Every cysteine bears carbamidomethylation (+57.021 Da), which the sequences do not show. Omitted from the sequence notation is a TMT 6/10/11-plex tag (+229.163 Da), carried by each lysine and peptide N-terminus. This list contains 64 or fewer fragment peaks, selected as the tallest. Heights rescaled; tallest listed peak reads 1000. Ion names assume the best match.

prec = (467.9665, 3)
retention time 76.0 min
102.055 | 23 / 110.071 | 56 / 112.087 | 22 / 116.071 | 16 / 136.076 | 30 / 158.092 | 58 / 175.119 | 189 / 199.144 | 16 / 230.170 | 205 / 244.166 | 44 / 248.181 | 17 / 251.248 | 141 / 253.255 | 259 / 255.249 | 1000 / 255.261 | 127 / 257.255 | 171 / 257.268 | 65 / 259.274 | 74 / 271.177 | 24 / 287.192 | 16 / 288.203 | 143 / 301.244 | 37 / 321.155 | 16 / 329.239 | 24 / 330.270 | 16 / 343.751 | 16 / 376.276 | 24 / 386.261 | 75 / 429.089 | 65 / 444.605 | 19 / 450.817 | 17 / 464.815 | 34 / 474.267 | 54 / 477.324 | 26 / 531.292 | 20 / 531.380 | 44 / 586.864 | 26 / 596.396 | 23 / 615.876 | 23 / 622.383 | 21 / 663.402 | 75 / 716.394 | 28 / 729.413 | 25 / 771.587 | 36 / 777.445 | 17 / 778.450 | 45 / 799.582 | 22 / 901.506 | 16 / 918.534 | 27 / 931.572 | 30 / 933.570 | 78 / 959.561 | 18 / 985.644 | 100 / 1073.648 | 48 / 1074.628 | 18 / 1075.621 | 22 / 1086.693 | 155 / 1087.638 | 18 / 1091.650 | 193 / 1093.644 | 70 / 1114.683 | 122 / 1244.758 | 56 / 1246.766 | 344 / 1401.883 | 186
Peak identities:
175.119,y1
288.203,y2
474.267,y4
716.394,y6
1073.648,y7
329.239,b1
343.751,b2²⁺
799.582,b3
464.815,b4²⁺
985.644,b5
1114.683,b6
158.092,y1-NH3
271.177,y2-NH3
301.244,a1
771.587,a3
1086.693,a6
1401.883,precursor
102.055,imm. E
112.087,imm. R-NH3
230.170,intact tag
First choice: VKLEGELR (99%)
PTMs: only the fixed ones | Molecular formula: C57[13C]8H114N14[15N]2O17 | Monoisotopic mass: 1400.8757 Da | Precursor error: +1.4 ppm | Cleavages seen: 7 of 7 | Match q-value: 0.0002 | Neutral mass: 1400.878 Da | Order not shown by the fragments: none

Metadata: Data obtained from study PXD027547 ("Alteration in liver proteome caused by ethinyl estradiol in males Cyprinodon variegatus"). The sample was taken from Cyprinodon variegatus. Peptides were generated by digestion with trypsin. The instrument in this experiment was LTQ Orbitrap Elite.